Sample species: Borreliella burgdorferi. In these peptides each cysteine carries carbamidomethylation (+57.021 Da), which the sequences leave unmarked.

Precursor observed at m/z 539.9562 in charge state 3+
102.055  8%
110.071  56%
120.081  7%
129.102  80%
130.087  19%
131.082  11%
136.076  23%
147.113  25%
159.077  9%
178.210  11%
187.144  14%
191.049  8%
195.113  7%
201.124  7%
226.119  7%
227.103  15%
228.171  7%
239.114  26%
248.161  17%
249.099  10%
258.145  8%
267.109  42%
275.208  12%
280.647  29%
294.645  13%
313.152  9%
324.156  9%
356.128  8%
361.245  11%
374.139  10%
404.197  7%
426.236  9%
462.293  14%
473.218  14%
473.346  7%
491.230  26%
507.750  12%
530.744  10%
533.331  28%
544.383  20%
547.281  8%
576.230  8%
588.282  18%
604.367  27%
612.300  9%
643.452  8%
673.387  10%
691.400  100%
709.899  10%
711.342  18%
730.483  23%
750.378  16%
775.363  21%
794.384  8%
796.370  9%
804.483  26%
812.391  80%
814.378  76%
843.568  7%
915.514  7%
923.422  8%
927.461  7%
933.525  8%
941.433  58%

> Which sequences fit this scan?
KQM[Oxidation]SPPEISAATLTK
ID confidence: 99%
Also possible: none in contention

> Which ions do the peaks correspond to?
immonium E 102.055, b2-H2O 2+ 120.081, y1-H2O 129.102, y1-NH3 130.087, y1 147.113, y2 248.161, b5 2+ 294.645, internal PPE 324.156, y3 361.245, b3 404.197, y4 462.293, b4-H2O 473.218, b4 491.230, b9 2+ 507.750, y5 533.331, b5 588.282, y6 604.367, y7-H2O 673.387, y7 691.400, b7-CH4SO 750.378, b7-H2O 796.370, y8 804.483, b7 814.378, y9-H2O 915.514, b8 927.461, y9 933.525

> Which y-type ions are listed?
y1, y2, y3, y4, y5, y6, y7, y8 and y9.

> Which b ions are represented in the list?
b3, b4, b5, b7, b8 and b9.

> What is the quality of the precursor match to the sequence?
The calculated m/z equals 539.9554; accordingly, the error equals +1.5 ppm.